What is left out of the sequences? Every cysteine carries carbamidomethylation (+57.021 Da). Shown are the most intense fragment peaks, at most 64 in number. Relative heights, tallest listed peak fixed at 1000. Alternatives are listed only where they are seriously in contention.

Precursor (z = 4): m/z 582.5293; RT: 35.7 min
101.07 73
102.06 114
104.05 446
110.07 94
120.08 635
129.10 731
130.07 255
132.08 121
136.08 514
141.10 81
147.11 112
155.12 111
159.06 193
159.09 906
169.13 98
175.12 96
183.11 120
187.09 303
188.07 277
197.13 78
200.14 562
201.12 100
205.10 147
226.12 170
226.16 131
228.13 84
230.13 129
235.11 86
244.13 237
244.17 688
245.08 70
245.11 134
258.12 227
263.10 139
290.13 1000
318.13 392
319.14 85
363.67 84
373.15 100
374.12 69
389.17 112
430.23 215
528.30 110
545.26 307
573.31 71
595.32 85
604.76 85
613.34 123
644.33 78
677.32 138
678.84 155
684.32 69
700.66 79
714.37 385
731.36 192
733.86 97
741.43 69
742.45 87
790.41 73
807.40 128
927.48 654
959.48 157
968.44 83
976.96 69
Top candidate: NIFDEELLKQEDEEYKER
ID confidence: 0.90
PTMs: none; Formula: C101H155N25O38; Error: -3.6 ppm; Explained intensity: 20%; Backbone bonds with an ion: 8 of 17; Protein match: High-affinity glutamine permease (GNP1, P48813); Protein's organism: Saccharomyces cerevisiae; Residues whose order the peaks leave open: N1-I2, D4-E6, K9-E11, D12-E14, Y15-E17
Peak labels:
175.12 y1
595.32 y4
968.44 y7
677.32 y10(2+)
733.86 y11(2+)
790.41 y12(2+)
976.96 y15(2+)
700.66 y16(3+)
228.13 b2
604.76 y9-NH3(2+)
200.14 a2
101.07 Q immonium
102.06 E immonium
120.08 F immonium
136.08 Y immonium

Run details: The sample analysed here came from Saccharomyces cerevisiae. Yeast grown in YPD to OD600 1.0; bead-beater lysis; anti-FLAG or IgG bead pull-down of tagged bait; on-bead reduction, alkylation, trypsin digestion; C18 desalting; nanoLC (PepMap C18, 70 min gradient) on Q Exactive HF, DDA; Proteome Discoverer search with phosphosites. The sample: material: affinity-purified protein complexes from cell lysate; medium: YPD rich medium; time: grown to OD600 1.0; extract: anti-FLAG or IgG bead affinity purification, on-bead trypsin digest. Digested with trypsin. The spectra come from Q Exactive HF, and fragmentation was by HCD.